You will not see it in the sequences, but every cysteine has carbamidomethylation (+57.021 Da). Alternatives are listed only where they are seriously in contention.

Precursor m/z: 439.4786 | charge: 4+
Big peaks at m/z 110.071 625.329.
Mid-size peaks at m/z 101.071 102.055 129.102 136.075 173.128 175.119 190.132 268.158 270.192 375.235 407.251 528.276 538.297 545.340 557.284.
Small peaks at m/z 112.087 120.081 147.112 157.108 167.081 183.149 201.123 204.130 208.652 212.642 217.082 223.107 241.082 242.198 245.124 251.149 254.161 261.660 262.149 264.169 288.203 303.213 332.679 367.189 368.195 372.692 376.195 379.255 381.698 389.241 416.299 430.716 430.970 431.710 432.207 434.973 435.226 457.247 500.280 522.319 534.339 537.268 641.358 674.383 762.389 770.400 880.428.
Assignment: RIHQESELHSYLSR
Probability correct: 99%
Molecular formula: C75H119N25O24
Bonds covered: 12 of 13
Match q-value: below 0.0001
Protein: E3 ubiquitin-protein ligase CHIP (STUB1, Q9UNE7)
Residues: 154-167
Taxon: Homo sapiens
Neutral mass: 1753.885 Da
Order not shown by the fragments: R1-I2
Identified fragments:
imm. H	110.07
y5	625.33
y1	175.12
b3	407.25
imm. E	102.06
y4	538.30
y3	375.24
imm. Q	101.07
imm. Y	136.08
b2	270.19
b4²⁺	268.16
internal LS-CO	173.13
internal IH	251.15
y6	762.39
b7	880.43
imm. R-NH3	112.09
a2	242.20
b5²⁺	332.68
y6²⁺	381.70
parent-NH3⁴⁺	435.23
b7-NH3²⁺	432.21
b7-H2O²⁺	431.71
y6-H2O²⁺	372.69
a3	379.26
b6²⁺	376.20
y2	262.15
y1-H2O	157.11
b3²⁺	204.13
parent-H2O⁴⁺	434.97
internal ES	217.08
y2-NH3	245.12
b6-H2O²⁺	367.19
y9-H2O²⁺	537.27
internal LS	201.12
b3-H2O	389.24

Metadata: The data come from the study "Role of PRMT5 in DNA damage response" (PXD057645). The sample is from Homo sapiens. Conditions of this sample: treatment: untreated. Protease for the digest: trypsin. The mass spectrometer used was Orbitrap Exploris 240, with HCD as the fragmentation method.